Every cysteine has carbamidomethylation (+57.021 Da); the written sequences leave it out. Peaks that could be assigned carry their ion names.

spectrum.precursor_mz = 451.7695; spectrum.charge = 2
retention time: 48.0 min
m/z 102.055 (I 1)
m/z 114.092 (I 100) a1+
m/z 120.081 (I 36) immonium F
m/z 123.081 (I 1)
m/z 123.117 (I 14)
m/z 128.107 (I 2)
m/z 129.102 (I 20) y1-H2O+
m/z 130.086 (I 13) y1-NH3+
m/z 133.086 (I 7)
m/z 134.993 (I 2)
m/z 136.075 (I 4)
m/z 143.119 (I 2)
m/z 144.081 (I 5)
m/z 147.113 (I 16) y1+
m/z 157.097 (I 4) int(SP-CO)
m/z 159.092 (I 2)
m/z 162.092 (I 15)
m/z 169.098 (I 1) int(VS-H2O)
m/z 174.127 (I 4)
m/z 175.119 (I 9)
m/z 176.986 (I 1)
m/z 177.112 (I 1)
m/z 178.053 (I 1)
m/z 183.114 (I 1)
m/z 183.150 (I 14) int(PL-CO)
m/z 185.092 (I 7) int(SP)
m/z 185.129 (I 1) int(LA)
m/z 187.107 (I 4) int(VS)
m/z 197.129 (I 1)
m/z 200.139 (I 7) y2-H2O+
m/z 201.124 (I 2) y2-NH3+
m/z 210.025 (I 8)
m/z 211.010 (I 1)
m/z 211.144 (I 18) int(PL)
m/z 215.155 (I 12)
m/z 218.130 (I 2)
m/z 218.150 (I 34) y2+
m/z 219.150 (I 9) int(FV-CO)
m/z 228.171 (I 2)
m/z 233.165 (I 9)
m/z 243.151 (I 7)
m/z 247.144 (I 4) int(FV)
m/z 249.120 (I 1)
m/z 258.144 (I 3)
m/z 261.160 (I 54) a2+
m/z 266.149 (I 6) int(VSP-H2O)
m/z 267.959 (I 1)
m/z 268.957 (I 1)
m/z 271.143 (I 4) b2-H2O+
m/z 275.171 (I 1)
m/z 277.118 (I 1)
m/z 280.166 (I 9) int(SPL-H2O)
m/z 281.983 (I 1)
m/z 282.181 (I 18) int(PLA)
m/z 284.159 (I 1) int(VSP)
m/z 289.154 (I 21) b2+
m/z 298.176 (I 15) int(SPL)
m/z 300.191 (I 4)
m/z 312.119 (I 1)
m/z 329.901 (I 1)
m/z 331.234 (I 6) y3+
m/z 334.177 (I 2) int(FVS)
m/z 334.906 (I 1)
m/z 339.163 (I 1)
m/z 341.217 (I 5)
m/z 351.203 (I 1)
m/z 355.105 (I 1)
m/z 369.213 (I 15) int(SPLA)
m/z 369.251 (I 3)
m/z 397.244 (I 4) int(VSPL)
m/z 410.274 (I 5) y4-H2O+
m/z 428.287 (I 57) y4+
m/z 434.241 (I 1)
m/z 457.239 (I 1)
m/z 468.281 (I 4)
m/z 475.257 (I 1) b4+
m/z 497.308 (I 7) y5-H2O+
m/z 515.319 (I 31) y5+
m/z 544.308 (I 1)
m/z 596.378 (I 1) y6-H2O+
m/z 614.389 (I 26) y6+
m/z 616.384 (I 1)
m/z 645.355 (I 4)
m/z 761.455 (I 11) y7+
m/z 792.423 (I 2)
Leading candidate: [+42.0106]-VFVSPLAK [firm, 99%]
Mods: acetylation on the N-terminus; Monoisotopic mass: 901.5273 Da; Explained intensity: 79%; Cleavages seen: 7 of 7; Observed mass: 901.524 Da

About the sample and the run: organism=Homo sapiens. Conditions of this sample: material: ejaculated spermatozoa. Protease: trypsin. Ions fragmented via HCD.